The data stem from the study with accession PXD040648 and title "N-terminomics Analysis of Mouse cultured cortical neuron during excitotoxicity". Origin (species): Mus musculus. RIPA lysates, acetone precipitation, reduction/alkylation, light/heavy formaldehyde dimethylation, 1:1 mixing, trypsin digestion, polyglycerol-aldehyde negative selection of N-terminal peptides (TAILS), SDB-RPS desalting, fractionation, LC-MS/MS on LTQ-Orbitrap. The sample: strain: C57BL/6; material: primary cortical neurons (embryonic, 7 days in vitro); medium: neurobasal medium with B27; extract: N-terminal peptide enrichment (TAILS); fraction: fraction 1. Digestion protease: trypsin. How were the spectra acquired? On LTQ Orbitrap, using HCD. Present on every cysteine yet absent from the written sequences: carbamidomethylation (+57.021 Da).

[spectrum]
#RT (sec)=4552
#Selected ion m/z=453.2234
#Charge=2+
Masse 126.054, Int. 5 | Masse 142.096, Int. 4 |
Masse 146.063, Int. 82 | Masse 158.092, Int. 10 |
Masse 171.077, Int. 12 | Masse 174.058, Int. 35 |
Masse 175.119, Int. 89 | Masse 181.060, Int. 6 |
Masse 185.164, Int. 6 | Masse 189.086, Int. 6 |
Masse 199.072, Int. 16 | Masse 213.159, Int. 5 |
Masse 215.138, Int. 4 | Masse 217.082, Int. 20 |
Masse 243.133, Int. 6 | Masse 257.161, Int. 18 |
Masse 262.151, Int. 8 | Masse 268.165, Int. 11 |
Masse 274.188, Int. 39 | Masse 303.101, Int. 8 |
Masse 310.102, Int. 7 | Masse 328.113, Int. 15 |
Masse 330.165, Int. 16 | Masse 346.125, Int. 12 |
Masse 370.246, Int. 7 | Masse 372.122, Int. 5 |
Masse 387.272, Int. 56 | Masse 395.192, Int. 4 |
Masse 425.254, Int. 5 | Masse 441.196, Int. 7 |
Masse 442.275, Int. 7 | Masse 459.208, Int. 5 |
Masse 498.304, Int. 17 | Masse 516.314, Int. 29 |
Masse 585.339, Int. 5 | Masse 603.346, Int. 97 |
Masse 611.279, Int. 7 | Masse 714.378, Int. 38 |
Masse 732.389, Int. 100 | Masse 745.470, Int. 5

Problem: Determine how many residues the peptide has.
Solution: Peptide length = 7 residues.

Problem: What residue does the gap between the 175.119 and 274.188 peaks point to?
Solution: Gap of 99.069 observed, consistent with residue mass 99.068 for valine (V).

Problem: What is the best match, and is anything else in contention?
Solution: [Acetyl]-MESELVR - confident

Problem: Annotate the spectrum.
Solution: 146.063: a1+, 158.092: y1-NH3+, 174.058: b1+, 175.119: y1+, 185.164: int(LV-CO), 189.086: int(ES-CO), 199.072: int(ES-H2O), 213.159: int(LV), 215.138: int(EL-CO), 217.082: int(ES), 243.133: int(EL), 257.161: y2-NH3+, 274.188: y2+, 303.101: b2+, 328.113: int(ESE-H2O), 330.165: int(SEL), 346.125: int(ESE), 370.246: y3-NH3+, 372.122: b3-H2O+, 387.272: y3+, 459.208: int(ESEL), 498.304: y4-H2O+, 516.314: y4+, 585.339: y5-H2O+, 603.346: y5+, 714.378: y6-H2O+, 732.389: y6+

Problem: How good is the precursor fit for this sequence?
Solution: With a calculated m/z of 453.2235, the error comes to -0.2 ppm.

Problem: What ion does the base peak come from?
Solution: That's y6+ at m/z 732.389, in other words the last 6 residues (ESELVR), charge 1+.

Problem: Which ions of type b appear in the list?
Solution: b1 and b2.